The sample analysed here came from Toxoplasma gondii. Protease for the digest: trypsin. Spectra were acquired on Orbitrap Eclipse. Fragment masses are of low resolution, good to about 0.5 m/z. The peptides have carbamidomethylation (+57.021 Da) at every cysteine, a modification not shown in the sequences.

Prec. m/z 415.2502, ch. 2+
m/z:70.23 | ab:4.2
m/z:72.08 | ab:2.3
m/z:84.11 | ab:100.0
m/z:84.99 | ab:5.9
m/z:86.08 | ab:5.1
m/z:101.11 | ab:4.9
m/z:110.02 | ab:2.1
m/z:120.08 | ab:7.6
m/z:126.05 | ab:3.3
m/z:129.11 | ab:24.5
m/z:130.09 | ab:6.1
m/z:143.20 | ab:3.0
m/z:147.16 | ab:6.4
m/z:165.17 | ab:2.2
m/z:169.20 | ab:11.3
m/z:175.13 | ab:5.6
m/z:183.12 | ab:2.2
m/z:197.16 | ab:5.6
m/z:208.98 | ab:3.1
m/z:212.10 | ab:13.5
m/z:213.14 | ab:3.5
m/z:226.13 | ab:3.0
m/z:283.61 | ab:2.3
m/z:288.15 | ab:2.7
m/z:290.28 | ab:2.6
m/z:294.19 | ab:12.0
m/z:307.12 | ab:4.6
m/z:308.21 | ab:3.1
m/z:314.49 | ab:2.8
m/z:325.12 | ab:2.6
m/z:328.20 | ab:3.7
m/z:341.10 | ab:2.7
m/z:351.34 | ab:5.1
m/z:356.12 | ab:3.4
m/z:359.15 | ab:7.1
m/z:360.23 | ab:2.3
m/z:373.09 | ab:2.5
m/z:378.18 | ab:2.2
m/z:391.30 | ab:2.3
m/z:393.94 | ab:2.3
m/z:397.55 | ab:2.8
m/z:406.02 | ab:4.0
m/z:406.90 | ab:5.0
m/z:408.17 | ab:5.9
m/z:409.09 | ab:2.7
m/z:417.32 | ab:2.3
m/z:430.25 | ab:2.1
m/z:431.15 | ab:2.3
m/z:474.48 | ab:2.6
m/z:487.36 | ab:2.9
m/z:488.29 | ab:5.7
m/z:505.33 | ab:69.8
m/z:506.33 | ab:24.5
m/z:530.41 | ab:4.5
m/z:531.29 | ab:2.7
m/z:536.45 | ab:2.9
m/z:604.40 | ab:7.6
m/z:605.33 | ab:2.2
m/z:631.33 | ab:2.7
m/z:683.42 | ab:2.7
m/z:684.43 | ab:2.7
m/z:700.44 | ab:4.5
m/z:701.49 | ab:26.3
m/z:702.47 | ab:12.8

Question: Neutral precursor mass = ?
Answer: It comes to 828.486 Da, via (m/z − 1.00728) × 2.

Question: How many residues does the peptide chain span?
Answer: It contains 7 residues.

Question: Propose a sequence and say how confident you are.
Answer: KPVPNFK (0.99)

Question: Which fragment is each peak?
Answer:
- 72.08: immonium V
- 101.11: a1
- 120.08: immonium F
- 129.11: y1-H2O
- 147.16: y1
- 226.13: b2
- 294.19: y2
- 408.17: y3
- 488.29: y4-NH3
- 505.33: y4
- 506.33: y4 13C
- 536.45: b5
- 604.40: y5
- 605.33: y5 13C
- 683.42: b6
- 701.49: y6
- 702.47: y6 13C

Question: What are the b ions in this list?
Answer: b2, b5 and b6.

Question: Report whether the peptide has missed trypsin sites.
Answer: None.

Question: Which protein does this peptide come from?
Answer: Immune mapped protein 2 N-terminal domain-containing protein (TGME49_227030, A0A125YJ56), residues 50 to 56.